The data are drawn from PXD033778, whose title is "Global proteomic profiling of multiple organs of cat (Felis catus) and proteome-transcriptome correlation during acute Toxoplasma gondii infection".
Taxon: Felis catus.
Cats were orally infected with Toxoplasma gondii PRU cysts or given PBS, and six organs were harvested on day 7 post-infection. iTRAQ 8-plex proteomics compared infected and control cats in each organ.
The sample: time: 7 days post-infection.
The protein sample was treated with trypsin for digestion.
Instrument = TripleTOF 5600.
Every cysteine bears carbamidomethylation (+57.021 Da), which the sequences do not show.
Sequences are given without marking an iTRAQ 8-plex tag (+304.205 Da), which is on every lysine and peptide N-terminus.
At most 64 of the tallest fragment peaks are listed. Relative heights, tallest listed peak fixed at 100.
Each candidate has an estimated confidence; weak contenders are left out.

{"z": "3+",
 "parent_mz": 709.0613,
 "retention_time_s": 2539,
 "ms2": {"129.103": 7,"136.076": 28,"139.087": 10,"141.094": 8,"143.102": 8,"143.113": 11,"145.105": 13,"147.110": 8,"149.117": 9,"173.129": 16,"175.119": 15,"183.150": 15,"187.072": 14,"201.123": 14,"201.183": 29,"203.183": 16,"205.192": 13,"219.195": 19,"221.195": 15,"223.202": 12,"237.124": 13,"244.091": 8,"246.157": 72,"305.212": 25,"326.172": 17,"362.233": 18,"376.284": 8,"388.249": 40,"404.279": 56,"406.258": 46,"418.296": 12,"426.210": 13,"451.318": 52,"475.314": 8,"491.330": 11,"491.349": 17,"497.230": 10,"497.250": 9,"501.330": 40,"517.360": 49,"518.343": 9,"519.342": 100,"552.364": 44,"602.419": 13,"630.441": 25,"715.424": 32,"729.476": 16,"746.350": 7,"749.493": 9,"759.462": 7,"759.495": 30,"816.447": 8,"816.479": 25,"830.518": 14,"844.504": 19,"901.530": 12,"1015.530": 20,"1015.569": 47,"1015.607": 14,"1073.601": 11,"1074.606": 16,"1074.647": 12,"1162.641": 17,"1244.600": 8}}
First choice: TIPIDGNFFTYTK
How sure: 0.99
Mods: only the fixed ones
Elemental formula: C86[13C]14H153N21[15N]2O27
Intensity explained: 41%
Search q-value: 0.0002
Source protein: Aldehyde dehydrogenase domain-containing protein (ALDH1A1, A0ABI7Y9T4)
Taxon: Felis catus
Precursor neutral mass: 2124.162 Da
Residues the ladder does not order: P3-I4
Fragment annotation: 136.076 imm(Y), 305.212 whole tag, 326.172 int. PID, 406.258 b1, 451.318 y1, 491.349 a2, 497.230 int. PIDGN, 501.330 b2-H2O, 519.342 b2, 552.364 y2, 715.424 y3, 729.476 b4, 816.479 y4, 844.504 b5, 901.530 b6, 1015.569 b7, 1162.641 b8